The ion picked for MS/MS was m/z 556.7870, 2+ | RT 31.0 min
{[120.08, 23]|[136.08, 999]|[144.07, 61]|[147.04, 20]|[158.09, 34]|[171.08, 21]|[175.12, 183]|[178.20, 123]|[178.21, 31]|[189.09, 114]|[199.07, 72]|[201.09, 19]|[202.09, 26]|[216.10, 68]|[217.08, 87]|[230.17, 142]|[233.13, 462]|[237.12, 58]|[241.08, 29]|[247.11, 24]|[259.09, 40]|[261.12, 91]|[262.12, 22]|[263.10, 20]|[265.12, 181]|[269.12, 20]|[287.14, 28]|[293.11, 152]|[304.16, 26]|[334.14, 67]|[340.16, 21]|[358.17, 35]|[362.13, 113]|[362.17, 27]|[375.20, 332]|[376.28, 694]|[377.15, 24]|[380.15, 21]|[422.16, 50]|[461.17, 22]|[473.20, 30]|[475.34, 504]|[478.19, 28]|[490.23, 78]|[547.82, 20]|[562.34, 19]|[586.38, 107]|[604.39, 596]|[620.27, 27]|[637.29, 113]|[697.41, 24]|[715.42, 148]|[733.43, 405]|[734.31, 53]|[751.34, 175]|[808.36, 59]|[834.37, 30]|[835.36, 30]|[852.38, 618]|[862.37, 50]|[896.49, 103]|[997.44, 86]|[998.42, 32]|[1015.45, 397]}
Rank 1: DTYEEVK[+229.1629]
Estimated confidence: 0.98
Runners-up: none in contention
Mods: a TMT 6/10/11-plex tag on K7
Formula: C46[13C]4H78N9[15N]O18
Theoretical neutral mass: 1111.5600 Da
Bonds covered: 5 of 6
Precursor neutral mass: 1111.559 Da
Order taken from the database: D1-T2
What each peak is: 136.08 = Y immonium, 189.09 = a2, 199.07 = b2-H2O, 217.08 = b2, 230.17 = intact tag, 237.12 = TY-CO internal, 241.08 = EE-H2O internal, 247.11 = TY-H2O internal, 259.09 = EE internal, 265.12 = TY internal, 293.11 = YE internal, 362.13 = b3-H2O, 376.28 = y1, 380.15 = b3, 422.16 = YEE internal, 475.34 = y2, 586.38 = y3-H2O, 604.39 = y3, 715.42 = y4-H2O, 733.43 = y4, 896.49 = y5

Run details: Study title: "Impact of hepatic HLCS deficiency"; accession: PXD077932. Sample source (organism): Mus musculus. Experimental condition: run type: fraction series; material: liver; genotype: Hlcs floxed; time: 24 h fasted; tmt mix: eGFP-injected control and iCre-injected Hlcs liver knockout; fraction: 23. The sample was digested using trypsin. Spectra were recorded on Orbitrap Fusion Lumos using HCD fragmentation.